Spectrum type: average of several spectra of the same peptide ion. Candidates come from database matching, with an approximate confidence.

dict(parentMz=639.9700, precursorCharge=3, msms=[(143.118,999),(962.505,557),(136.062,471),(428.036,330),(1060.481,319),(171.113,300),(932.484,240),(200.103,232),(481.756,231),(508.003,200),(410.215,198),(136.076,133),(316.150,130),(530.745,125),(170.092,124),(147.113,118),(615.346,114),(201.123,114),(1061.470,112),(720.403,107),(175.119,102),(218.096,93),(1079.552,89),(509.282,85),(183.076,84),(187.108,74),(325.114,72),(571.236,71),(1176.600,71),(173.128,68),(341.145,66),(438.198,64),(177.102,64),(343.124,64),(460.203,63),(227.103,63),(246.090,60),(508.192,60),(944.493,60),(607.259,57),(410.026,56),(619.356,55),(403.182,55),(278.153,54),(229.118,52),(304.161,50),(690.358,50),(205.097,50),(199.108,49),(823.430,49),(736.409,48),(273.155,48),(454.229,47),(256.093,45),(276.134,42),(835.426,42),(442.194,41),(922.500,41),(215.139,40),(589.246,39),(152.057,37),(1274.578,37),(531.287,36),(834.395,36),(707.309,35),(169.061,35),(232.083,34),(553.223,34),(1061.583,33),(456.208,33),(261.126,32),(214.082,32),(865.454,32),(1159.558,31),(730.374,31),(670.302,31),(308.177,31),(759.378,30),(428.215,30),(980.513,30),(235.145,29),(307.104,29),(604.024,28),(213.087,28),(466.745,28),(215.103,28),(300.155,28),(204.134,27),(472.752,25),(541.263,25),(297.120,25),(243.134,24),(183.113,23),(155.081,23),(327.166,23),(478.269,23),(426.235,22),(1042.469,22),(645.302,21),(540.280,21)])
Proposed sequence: GIEGSSLDVPENIVHS(ph)GK
Certainty: very high
Modified residues: phosphorylation on S16; Monoisotopic mass: 1916.8881 Da; Share of listed intensity explained: 52%; Cleavages seen: 10 of 17; Species: Escherichia coli
Identified fragments:
y1	147.113
y2	204.134
y4	508.192
y5	607.259
y7	834.395
y9	1060.481
y9++	530.745
y10	1159.558
y11	1274.578
b2	171.113
b3	300.155
y2-NH3	187.108
y3-H3PO4	273.155
y4-H3PO4	410.215
y5-H3PO4	509.282
y5-H2O	589.246
y7-H3PO4	736.409
y8-H3PO4	865.454
y9-H3PO4	962.505
y9-H2O	1042.469
y9-H3PO4++	481.756
y10-H3PO4	1061.583
y10-H3PO4++	531.287
y11-H3PO4	1176.600
a2	143.118
internal-SL-CO	173.128
internal-SL-H2O	183.113
internal-PE-CO	199.108
internal-SL	201.123
internal-DV	215.103
internal-IE-CO	215.139
internal-PE	227.103
internal-LD	229.118
internal-IE	243.134
internal-SLD	316.150
internal-PEN	341.145
internal-SSLD	403.182
internal-PENI	454.229
internal-PENIVH	690.358
y9 iso1	1061.470

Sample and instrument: The origin of the sample is Escherichia coli. Note that fragmentation was by HCD.